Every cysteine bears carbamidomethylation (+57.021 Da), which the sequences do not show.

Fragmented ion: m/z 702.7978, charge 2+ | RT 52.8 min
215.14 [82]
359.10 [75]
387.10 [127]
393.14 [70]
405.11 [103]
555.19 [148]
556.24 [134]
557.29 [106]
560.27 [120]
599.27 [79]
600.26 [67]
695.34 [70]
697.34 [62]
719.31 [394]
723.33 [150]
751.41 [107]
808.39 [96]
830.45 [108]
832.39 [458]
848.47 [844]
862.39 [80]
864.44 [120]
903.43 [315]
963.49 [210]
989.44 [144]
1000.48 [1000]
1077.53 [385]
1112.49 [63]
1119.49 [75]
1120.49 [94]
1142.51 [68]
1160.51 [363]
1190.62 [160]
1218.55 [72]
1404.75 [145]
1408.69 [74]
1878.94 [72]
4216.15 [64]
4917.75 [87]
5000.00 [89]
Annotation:
1000.48 → y_8
832.39 → y_6
719.31 → y_5
1160.51 → y_9
903.43 → y_7
723.33 → internal-PALYDY
555.19 → b_5-H2O
556.24 → y_4
387.10 → b_3-H2O
560.27 → internal-PALYD
1142.51 → y_9-H2O
Best hit: EDCPALYDYMK [99%]
Mods: only the fixed ones | Monoisotopic mass: 1403.5737 Da | Precursor mass error: +5.2 ppm | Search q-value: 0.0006 | Precursor neutral mass: 1403.581 Da

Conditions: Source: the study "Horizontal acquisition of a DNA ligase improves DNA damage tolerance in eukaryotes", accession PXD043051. Sample organism: Adineta vaga. Experimental condition: material: whole animal soluble protein extract. The peptides result from digestion with trypsin. Data acquired on timsTOF Pro.